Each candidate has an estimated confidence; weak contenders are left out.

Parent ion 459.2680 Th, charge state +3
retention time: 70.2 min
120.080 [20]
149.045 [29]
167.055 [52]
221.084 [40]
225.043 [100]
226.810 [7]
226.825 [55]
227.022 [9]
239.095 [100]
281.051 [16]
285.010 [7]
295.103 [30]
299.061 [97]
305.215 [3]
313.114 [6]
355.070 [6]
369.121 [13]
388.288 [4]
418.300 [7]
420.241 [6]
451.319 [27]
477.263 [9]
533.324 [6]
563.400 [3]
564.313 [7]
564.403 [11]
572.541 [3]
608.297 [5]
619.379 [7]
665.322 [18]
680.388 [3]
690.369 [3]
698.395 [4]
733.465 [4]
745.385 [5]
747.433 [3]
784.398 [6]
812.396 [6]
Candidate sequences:
- [TMTpro]-DGMGFLK[TMTpro] - 0.90
Modifications: a TMTpro tag on the N-terminus and a TMTpro tag on K7
Chemical formula: C50[13C]14H104N10[15N]4O16S
Theoretical neutral mass: 1374.7827 Da
Bond coverage: 6 of 6
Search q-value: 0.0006
Protein match: VWFA domain-containing protein (batB, Q6MJI4)
Location: 244-250
Observed mass: 1374.782 Da
Order taken from the database: none
Assigned peaks:
m/z 120.080: Imm-F
m/z 305.215: whole tag
m/z 420.241: b1+
m/z 451.319: y1+
m/z 477.263: b2+
m/z 564.403: y2+
m/z 608.297: b3+
m/z 665.322: b4+
m/z 784.398: a5+
m/z 812.396: b5+

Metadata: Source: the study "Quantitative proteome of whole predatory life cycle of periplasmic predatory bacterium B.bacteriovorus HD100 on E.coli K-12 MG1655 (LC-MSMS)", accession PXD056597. The sample material stems from Bdellovibrio bacteriovorus HD100. Experimental condition: strain: HD100 and K-12 MG1655; material: cell pellet; genotype: wild type; medium: Ca/HEPES buffer. The digestion used trypsin. Tandem mass spectra were obtained on Orbitrap Fusion Lumos.